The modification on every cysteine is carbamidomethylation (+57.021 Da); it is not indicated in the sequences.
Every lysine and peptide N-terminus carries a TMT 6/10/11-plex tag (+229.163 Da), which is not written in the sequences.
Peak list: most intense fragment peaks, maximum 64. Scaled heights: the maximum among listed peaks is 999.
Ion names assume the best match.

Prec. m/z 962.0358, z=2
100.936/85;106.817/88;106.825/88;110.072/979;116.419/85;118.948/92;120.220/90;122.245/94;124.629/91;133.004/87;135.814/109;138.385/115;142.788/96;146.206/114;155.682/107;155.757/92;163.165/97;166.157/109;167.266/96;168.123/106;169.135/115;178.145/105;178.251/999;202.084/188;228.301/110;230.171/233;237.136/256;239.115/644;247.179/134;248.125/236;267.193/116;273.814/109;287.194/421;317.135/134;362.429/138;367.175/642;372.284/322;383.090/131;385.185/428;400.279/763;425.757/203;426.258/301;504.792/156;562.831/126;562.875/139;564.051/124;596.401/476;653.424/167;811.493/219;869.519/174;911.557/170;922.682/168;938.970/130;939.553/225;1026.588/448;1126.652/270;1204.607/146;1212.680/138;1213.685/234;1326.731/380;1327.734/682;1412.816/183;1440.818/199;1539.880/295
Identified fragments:
| m/z | ion |
|---|---|
| 248.125 | y2 |
| 385.185 | y3 |
| 287.194 | b1 |
| 400.279 | b2 |
| 596.401 | b4 |
| 653.424 | b5 |
| 811.493 | b7 |
| 939.553 | b9 |
| 1026.588 | b10 |
| 1212.680 | b12 |
| 1326.731 | b13 |
| 367.175 | y3-18 |
| 372.284 | a2 |
| 911.557 | a9 |
| 110.072 | imm H |
| 230.171 | intact tag |
Likeliest peptide: GLPVGGTGASVSNIVHTQ, 99%
PTMs: only the fixed ones
Elemental formula: C80[13C]4H140N23[15N]O27
Bond coverage: 11 of 17
Protein's organism: Desulfitobacterium hafniense
Peptide ends: one end was not made by the enzyme

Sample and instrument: The specimen is from Desulfitobacterium hafniense DCB-2. Experimental condition: strain: DCB-2; material: cells; extract: OFF-Gel peptide fraction; fraction: 10. Proteolytic enzyme: trypsin. Fragmentation: HCD; instrument: Orbitrap Fusion Lumos.